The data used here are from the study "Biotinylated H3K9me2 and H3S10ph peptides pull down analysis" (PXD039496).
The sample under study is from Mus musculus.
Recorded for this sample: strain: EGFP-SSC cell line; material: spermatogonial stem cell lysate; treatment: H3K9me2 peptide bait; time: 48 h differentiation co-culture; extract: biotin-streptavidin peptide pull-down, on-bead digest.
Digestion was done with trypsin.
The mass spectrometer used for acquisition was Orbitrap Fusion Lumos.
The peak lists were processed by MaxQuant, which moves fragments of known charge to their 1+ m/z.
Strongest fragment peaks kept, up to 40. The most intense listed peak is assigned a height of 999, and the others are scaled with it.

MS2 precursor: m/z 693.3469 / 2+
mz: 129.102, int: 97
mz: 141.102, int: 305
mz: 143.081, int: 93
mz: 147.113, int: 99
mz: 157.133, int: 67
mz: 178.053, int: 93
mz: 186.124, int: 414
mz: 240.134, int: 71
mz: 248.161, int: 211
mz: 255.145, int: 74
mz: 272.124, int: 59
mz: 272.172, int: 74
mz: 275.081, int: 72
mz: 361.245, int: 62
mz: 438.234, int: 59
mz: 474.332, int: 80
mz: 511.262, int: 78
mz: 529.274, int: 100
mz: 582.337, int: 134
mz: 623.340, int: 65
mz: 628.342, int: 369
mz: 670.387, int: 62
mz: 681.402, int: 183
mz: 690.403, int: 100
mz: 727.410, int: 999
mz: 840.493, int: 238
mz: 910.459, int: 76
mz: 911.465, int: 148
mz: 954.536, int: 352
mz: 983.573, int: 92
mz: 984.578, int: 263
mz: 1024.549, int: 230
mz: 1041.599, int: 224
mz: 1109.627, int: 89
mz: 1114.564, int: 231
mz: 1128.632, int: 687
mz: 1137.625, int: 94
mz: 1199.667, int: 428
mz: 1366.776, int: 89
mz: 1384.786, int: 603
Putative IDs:
  AAEC[Carbamidomethyl]NIVVT[Formyl]QPR | probable
Modified residues: carbamidomethylation on C4 and formylation on T9
Molecular formula: C57H96N18O20S
Calculated monoisotopic mass: 1384.6769 Da
Source protein: ATP-dependent RNA helicase A (Dhx9, O70133)
Protein's organism: Mus musculus
Neutral mass: 1384.679 Da
Order not shown by the fragments: T9-Q10, P11-R12
Matched peaks: 727.410 y6 | 628.342 y5 | 954.536 y8 | 840.493 y7 | 1114.564 y9 | 529.274 y4 | 143.081 b2 | 511.262 y4-18 | 272.172 y2 | 255.145 y2-17 | 272.124 b3